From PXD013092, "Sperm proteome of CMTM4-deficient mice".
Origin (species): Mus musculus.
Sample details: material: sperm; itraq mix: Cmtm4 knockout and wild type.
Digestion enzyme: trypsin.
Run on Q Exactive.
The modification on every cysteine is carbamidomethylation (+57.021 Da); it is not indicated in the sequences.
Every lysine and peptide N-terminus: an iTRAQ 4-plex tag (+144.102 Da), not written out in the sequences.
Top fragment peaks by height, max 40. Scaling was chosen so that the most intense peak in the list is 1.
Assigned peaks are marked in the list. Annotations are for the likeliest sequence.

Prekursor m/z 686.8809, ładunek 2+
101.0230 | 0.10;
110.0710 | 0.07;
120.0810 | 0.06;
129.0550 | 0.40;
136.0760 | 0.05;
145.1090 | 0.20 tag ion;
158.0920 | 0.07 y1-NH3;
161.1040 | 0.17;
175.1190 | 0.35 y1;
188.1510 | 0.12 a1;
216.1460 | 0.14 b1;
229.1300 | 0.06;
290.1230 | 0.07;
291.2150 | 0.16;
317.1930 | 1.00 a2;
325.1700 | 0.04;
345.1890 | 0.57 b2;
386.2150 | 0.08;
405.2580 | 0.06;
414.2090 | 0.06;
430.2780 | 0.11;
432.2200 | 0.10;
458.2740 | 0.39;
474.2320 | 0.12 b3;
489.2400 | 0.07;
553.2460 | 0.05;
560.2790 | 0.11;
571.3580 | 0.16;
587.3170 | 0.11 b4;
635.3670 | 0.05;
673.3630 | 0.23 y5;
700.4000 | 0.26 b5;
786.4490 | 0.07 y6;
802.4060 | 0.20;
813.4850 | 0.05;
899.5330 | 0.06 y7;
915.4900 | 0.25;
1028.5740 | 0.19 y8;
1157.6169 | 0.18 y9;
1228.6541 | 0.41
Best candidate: AEELIQEIQR (confident)
Elemental formula: C56[13C]3H101N16[15N]O20 | Explained intensity: 52% | Cleavages seen: 6 of 9 | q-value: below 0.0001 | Source protein: Rab GTPase-binding effector protein 2 (Rabep2, Q91WG2) | Residues: 160-169 | Organism: Mus musculus | Neutral mass: 1371.747 Da | Stretches of unproven order: Q6-Q9